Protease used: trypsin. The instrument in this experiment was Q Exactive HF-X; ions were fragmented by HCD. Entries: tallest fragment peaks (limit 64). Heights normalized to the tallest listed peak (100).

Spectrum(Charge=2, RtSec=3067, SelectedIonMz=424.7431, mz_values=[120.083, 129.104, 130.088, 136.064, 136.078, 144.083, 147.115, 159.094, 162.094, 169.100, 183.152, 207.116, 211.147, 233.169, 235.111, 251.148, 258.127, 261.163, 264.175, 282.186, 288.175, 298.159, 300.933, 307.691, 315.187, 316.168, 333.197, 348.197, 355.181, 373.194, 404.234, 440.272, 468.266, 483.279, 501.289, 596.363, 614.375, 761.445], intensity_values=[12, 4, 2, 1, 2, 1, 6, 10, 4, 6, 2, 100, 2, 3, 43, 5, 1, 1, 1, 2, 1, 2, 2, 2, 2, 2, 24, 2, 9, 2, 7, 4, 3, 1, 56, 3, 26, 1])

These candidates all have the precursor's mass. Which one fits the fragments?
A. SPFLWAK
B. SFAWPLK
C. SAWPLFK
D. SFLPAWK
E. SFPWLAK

Answer: D

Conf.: 99%
Fragment matches: 120.083 imm. F | 129.104 y1-H2O | 130.088 y1-NH3 | 147.115 y1 | 159.094 imm. W | 169.100 int. PA | 183.152 int. LP-CO | 207.116 a2 | 211.147 int. LP | 233.169 int. FL-CO | 235.111 b2 | 251.148 y4++ | 258.127 int. AW | 261.163 int. FL | 282.186 int. LPA | 307.691 y5++ | 315.187 y2-H2O | 316.168 y2-NH3 | 333.197 y2 | 348.197 b3 | 355.181 int. PAW | 404.234 y3 | 468.266 int. LPAW | 483.279 y4-H2O | 501.289 y4 | 614.375 y5 | 761.445 y6